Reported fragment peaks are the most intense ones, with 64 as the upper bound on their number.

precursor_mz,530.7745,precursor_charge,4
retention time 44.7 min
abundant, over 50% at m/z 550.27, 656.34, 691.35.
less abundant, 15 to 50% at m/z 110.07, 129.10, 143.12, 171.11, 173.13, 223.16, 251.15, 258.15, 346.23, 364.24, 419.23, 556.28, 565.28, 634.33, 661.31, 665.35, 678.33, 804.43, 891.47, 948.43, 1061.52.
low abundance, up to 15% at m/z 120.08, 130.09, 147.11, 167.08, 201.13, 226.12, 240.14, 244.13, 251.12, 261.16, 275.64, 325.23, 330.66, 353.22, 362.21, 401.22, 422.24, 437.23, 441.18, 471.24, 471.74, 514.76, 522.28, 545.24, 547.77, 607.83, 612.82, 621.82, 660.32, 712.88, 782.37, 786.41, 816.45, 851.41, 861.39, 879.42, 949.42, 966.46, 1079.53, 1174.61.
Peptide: HILPPMDHSTISLQMGTNK [high, 99%]
Elemental formula: C91H150N26O28S2
Error: +6.3 ppm
Bonds covered: 13 of 18
Protein's organism: Homo sapiens
Observed mass: 2119.069 Da
Order taken from the database: H1-I2, P4-H8
Interpreted peaks: 147.11 [y1]; 261.16 [y2]; 362.21 [y3]; 419.23 [y4]; 550.27 [y5]; 275.64 [y5 2+]; 678.33 [y6]; 251.15 [b2]; 364.24 [b3]; 471.24 [b8 2+]; 514.76 [b9 2+]; 565.28 [b10 2+]; 621.82 [b11 2+]; 665.35 [b12 2+]; 129.10 [y1-H2O]; 130.09 [y1-NH3]; 244.13 [y2-NH3]; 401.22 [y4-H2O]; 660.32 [y6-H2O]; 661.31 [y6-NH3]; 330.66 [y6-H2O 2+]; 346.23 [b3-H2O]; 556.28 [b10-H2O 2+]; 612.82 [b11-H2O 2+]; 656.34 [b12-H2O 2+]; 712.88 [b13-H2O 2+]; 223.16 [a2]; 173.13 [int(IS-CO)]; 201.13 [int(IS)]; 441.18 [int(PPMD)]; 110.07 [immonium H]; 471.74 [b8 2+ isotope]

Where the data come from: Organism: Homo sapiens. Peptides were fragmented with HCD.